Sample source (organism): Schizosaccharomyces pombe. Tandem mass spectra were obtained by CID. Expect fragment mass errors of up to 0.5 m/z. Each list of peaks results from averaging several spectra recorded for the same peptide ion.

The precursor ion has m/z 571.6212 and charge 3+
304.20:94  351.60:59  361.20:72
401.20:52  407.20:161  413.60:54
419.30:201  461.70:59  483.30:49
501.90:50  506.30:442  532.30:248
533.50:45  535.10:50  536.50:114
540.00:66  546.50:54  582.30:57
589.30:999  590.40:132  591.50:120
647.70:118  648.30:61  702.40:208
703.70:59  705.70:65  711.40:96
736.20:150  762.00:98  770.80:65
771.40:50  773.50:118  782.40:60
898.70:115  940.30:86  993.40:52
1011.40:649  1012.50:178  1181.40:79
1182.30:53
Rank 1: TAIDYFTQAIGLDER
Confidence: 99%
Elemental formula: C76H117N19O26 | Monoisotopic mass: 1711.8417 Da | Protein: Heat shock protein sti1 homolog (sti1, Q9USI5) | Organism: Schizosaccharomyces pombe | Stretches of unproven order: T1-A2, I3-F6, T7-Q8, E14-R15
Fragment matches: [(589.30, "y5"), (1011.40, "b9"), (506.30, "b9 2+"), (532.30, "y4"), (702.40, "y6"), (419.30, "y3"), (1012.50, "b9 M+1"), (590.40, "y5 M+1"), (647.70, "b12 2+ or y11-H2O 2+"), (773.50, "y7"), (762.00, "y13-H2O 2+"), (711.40, "b6"), (304.20, "y2"), (940.30, "b8"), (770.80, "y13 2+"), (461.70, "b8-H2O 2+"), (582.30, "b11-H2O 2+"), (993.40, "b9-H2O"), (501.90, "y9 2+")]